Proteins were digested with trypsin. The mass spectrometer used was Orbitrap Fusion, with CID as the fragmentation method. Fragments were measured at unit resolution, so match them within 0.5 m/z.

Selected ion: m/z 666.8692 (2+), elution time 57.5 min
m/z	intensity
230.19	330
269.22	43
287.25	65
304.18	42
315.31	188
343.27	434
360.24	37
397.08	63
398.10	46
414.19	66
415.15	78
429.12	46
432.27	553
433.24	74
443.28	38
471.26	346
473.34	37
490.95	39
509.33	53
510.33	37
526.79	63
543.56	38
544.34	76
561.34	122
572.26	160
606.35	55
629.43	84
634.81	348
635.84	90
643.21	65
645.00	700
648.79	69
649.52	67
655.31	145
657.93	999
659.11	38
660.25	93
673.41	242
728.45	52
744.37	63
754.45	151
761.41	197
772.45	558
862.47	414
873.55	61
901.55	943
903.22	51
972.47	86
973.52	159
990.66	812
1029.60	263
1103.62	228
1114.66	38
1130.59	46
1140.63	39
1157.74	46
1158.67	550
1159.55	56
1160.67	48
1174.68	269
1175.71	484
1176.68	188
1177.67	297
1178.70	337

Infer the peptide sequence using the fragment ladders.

With m/z 666.8692 and charge 2+, the precursor has a neutral mass of 1331.724 Da.

In the y series, reading runs from the C-terminus and begins at water plus a proton (19.018):
y2 304.18: +285.16 = tentatively E + R, or V + W, order unknown
y3 432.27: +128.09 = Q
y4 561.34: +129.07 = E
y5 660.25: +98.91 = V
y6 761.41: +101.16 = T
y7 862.47: +101.06 = T
y8 990.66: +128.19 = Q
Gap between the last y ion and the whole peptide (MH+): 342.07 = L/I with the terminal +229.16

The b series goes from the N-terminus, and its starting value is a proton (1.007):
b1 343.27: +342.26 = L/I with the terminal +229.16
b2 471.26: +127.99 = Q
b3 572.26: +101.00 = T
b4 673.41: +101.15 = T
b5 772.45: +99.04 = V
b6 901.55: +129.10 = E
b7 1029.60: +128.05 = Q
b8 1158.67: +129.07 = E
MH+ minus water minus the last b ion: 156.05 = R

So the match is [+229.1629]-LQTTVEQER, and its mass works out to 1331.725 Da. The steps do not tell L from I, so the letters chosen there are not shown by the ladders.

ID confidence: 0.99
Marked peaks: 304.18 = y_2; 432.27 = y_3; 561.34 = y_4; 660.25 = y_5; 761.41 = y_6; 862.47 = y_7; 990.66 = y_8; 343.27 = b_1; 471.26 = b_2; 572.26 = b_3; 673.41 = b_4; 772.45 = b_5; 901.55 = b_6; 1029.60 = b_7; 1158.67 = b_8; 287.25 = y_2-NH3; 414.19 = y_3-H2O; 415.15 = y_3-NH3; 744.37 = y_6-NH3; 972.47 = y_8-H2O; 973.52 = y_8-NH3; 655.31 = b_4-H2O; 754.45 = b_5-H2O; 1140.63 = b_8-H2O; 315.31 = a_1; 443.28 = a_2; 873.55 = a_6; 657.93 = precursor-H2O++; 433.24 = y_3 13C; 1159.55 = b_8 13C